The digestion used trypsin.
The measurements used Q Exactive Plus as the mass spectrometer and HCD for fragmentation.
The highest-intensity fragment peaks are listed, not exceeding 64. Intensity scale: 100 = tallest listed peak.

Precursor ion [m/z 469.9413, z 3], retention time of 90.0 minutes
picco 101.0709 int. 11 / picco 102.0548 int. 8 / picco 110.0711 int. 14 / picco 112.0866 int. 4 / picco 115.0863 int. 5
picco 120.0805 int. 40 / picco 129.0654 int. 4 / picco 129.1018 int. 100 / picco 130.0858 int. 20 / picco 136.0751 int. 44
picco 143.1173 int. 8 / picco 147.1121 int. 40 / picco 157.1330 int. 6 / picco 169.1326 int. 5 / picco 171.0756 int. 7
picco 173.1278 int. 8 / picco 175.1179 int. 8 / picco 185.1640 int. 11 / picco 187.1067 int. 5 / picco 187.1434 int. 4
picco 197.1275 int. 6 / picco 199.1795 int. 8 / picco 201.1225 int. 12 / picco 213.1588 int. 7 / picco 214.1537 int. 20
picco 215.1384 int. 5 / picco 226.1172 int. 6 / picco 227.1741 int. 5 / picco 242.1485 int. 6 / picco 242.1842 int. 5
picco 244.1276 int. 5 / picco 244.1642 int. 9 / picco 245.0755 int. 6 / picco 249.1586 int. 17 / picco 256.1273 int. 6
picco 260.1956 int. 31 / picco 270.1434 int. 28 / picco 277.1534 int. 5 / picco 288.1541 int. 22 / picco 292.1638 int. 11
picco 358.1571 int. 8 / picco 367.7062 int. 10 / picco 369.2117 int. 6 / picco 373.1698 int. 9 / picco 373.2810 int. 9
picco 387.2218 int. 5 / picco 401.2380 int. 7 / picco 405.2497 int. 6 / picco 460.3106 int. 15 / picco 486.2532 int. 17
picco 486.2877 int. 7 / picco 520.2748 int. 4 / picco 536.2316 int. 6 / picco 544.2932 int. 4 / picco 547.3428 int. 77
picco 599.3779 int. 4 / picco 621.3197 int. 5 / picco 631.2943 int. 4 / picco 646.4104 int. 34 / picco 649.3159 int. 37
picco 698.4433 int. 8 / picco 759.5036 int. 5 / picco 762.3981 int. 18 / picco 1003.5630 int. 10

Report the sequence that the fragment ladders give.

The precursor ion at m/z 469.9413 carries charge 3+, so its neutral mass is 1406.802 Da.

y ions, from the C-terminus, starting at water plus a proton (19.018):
y1 147.1121: +128.0943 = K
y2 260.1956: +113.0835 = L/I
y3 373.2810: +113.0854 = L/I
y4 460.3106: +87.0296 = S
y5 547.3428: +87.0322 = S
y6 646.4104: +99.0676 = V
y? 1003.5630: +357.1526 = an unassigned stretch
MH+ exceeds the last y ion by 404.25, corresponding to an unassigned stretch

b ions: N-terminus first, starting mass one proton (1.007):
b2 277.1534: +276.1461 = a mass that would fit L/I + Y
b3 405.2497: +128.0963 = K
b4 520.2748: +115.0251 = D
b5 649.3159: +129.0411 = E
b6 762.3981: +113.0822 = L/I

The steps fix [276.1461]KDELVSSLLK, where a mass stands for residues that they leave open. L stands for leucine or isoleucine, which have the same mass.

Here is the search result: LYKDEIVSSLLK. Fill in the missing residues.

276.1461 Da is LY, whose residues add up to 276.147.
Whole peptide: calculated 1406.802 Da, measured 1406.802.

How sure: secure, 99%
Peak assignments: 102.0548 is imm. E; 129.1018 is y1-H2O; 130.0858 is y1-NH3; 136.0751 is imm. Y; 147.1121 is y1; 173.1278 is int(SL-CO); 185.1640 is int(IV-CO); 187.1067 is int(VS); 187.1434 is y3(2+); 199.1795 is int(LL-CO); 201.1225 is int(SL); 213.1588 is int(IV); 227.1741 is int(LL); 242.1842 is y2-H2O; 244.1276 is int(KD); 245.0755 is int(DE); 249.1586 is a2; 260.1956 is y2; 270.1434 is int(SSL-H2O); 277.1534 is b2; 288.1541 is int(SSL); 292.1638 is int(YK); 358.1571 is int(DEI); 373.1698 is int(KDE); 373.2810 is y3; 387.2218 is int(IVSS); 401.2380 is int(SSLL); 405.2497 is b3; 460.3106 is y4; 486.2532 is int(KDEI); 520.2748 is b4; 536.2316 is int(YKDE); 547.3428 is y5; 621.3197 is a5; 646.4104 is y6; 649.3159 is b5; 762.3981 is b6; 1003.5630 is y9